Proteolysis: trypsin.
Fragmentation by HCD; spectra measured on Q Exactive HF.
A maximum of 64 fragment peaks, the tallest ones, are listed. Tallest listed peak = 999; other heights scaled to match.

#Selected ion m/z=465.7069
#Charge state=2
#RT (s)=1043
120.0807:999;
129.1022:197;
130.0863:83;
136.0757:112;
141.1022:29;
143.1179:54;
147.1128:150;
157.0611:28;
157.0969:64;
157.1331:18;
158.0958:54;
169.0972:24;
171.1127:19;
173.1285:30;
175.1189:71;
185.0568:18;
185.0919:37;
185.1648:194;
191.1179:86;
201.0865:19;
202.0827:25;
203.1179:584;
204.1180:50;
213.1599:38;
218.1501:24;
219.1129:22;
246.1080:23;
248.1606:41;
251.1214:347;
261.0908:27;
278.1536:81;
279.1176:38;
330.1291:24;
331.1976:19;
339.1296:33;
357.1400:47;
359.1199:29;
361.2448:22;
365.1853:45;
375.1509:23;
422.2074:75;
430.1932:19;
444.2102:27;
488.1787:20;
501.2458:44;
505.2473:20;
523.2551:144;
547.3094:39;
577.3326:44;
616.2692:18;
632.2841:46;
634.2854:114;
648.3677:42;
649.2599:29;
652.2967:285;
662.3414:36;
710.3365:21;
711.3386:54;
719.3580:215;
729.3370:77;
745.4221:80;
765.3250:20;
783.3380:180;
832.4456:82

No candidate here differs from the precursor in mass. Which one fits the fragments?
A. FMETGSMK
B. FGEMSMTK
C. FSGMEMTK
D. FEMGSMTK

A fits best. Tally of matched b and y ions: 8 for A, 3 for B, 3 for C and 4 for D.

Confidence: 99%
Ions assigned: {"120.0807": "immonium F", "129.1022": "y(1)-H2O", "130.0863": "y(1)-NH3", "147.1128": "y(1)", "246.1080": "internal TGS", "251.1214": "a(2)", "261.0908": "internal ME", "278.1536": "y(2)", "279.1176": "b(2)", "365.1853": "y(3)", "375.1509": "internal ETGS", "422.2074": "y(4)", "505.2473": "y(5)-H2O", "523.2551": "y(5)", "634.2854": "y(6)-H2O", "652.2967": "y(6)", "765.3250": "y(7)-H2O", "783.3380": "y(7)"}